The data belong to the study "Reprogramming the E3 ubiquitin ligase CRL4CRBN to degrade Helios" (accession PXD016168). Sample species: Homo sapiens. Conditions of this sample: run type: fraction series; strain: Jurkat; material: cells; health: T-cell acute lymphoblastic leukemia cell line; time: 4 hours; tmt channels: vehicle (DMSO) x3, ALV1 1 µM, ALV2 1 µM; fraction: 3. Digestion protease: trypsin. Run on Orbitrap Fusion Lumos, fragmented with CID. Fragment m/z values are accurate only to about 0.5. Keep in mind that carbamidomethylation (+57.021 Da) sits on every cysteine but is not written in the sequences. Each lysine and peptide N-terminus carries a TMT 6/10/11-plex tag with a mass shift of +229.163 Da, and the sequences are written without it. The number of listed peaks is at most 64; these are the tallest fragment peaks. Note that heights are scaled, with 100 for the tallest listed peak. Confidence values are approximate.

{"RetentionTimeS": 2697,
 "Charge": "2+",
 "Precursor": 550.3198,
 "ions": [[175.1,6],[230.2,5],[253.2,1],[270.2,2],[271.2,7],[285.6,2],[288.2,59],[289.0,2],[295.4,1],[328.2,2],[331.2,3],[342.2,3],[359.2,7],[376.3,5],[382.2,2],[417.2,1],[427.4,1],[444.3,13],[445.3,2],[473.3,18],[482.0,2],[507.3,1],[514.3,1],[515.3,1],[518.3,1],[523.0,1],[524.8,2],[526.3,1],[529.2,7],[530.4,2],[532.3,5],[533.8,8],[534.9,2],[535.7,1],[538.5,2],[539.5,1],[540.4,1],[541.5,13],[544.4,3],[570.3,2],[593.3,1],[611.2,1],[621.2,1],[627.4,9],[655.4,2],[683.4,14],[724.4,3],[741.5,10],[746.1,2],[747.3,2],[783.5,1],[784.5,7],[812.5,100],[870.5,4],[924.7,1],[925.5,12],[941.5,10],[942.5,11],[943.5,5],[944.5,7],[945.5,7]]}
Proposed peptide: ENPLELR, 99%
Chemical formula: C45[13C]4H83N12[15N]O15
Calculated monoisotopic mass: 1098.6236 Da
Mass error: +1.3 ppm
Backbone bonds with an ion: 6 of 6
Taxon: Homo sapiens
Observed mass: 1098.625 Da
Peak identities: 812.5 is b5, 288.2 is y2, 473.3 is b2, 683.4 is b4, 541.5 is prec-H2O^2+, 925.5 is b6, 741.5 is y6, 627.4 is y5, 359.2 is b1, 784.5 is a5, 271.2 is y2-NH3, 175.1 is y1, 724.4 is y6-NH3, 331.2 is a1, 655.4 is a4, 570.3 is b3